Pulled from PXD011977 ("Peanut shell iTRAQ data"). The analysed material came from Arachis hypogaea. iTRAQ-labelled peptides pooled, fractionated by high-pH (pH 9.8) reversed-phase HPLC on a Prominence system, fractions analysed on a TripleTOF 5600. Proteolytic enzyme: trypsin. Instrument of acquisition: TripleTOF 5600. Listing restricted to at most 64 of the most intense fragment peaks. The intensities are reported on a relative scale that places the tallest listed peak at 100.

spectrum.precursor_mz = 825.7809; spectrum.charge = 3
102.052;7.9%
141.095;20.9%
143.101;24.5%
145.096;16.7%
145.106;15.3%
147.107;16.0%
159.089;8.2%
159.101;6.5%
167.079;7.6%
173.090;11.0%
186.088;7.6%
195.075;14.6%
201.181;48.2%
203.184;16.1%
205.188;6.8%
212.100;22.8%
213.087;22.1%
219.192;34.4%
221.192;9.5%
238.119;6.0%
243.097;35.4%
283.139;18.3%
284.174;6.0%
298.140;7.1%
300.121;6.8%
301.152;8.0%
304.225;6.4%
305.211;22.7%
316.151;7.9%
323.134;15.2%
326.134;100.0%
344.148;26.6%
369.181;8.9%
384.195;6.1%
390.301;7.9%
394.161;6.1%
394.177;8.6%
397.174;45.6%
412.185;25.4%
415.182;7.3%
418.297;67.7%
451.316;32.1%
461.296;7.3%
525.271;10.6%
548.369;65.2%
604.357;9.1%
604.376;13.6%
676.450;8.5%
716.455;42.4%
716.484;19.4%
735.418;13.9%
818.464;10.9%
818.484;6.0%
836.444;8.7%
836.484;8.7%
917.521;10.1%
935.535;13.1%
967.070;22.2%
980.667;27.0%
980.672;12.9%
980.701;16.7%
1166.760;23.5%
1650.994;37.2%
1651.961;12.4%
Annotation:
ion	m/z
imm W	159.089
b2	243.097
internal-PNA	283.139
internal-TAQ	301.152
tag ion	305.211
a3	316.151
b3-H2O	326.134
b3	344.148
b4-H2O	397.174
internal-PNAE	412.185
b4	415.182
y1	451.316
y11++	967.070
y3	980.672
y4	1166.760
y8	1650.994
First choice: (+42.01)-AETAQPNAELLEWPK(+304.21)K(+304.21) - 0.95
Mods: acetylation on the N-terminus, an iTRAQ 8-plex tag on K15 and an iTRAQ 8-plex tag on K16; Intensity explained: 36%; Measured neutral mass: 2474.321 Da